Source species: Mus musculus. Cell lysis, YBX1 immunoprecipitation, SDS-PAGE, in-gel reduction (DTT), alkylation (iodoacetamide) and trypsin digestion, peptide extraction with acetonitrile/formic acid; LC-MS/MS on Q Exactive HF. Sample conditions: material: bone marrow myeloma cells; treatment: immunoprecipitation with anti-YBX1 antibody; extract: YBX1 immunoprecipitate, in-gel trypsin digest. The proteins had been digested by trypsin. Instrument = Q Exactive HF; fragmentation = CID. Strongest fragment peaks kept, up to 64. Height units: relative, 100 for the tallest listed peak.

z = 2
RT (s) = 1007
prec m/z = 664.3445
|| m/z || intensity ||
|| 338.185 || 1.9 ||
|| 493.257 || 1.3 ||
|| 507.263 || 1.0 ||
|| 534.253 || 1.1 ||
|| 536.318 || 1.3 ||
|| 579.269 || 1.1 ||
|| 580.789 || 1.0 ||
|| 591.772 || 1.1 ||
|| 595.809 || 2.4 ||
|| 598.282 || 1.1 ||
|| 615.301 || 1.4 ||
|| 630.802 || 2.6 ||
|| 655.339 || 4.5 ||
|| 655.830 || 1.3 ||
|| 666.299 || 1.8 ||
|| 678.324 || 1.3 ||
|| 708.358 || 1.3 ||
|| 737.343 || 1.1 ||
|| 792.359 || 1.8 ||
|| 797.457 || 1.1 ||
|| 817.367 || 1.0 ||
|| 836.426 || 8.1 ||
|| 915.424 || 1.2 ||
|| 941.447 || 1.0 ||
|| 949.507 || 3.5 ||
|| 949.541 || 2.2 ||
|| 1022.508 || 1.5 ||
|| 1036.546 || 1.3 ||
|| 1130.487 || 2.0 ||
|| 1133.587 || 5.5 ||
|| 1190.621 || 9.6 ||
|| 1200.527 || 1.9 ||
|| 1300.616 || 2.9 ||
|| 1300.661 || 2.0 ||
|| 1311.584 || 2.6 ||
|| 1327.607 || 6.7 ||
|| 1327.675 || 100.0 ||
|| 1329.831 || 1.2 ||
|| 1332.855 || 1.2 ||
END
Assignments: y2 (338.185); y4 (536.318); y7 (836.426); y8 (949.507); y9 (1036.546); y10 (1133.587); y11 (1190.621); y11++ (595.809); b7 (678.324); b8 (792.359); precursor-H2O++ (655.339); precursor-NH3++ (655.830); precursor (1327.675); int(PSLGEN) (598.282)
Rank 1: HGPSLGENVVYR 99%
Mods: none
Precursor error: +4.8 ppm
Explained intensity: 77%
Bond coverage: 8 of 11
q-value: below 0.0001
Protein match: Serine/threonine-protein kinase LATS1 (Lats1, Q8BYR2)
Location: 190-201
Organism: Mus musculus
Residues whose order the peaks leave open: G6-E7, Y11-R12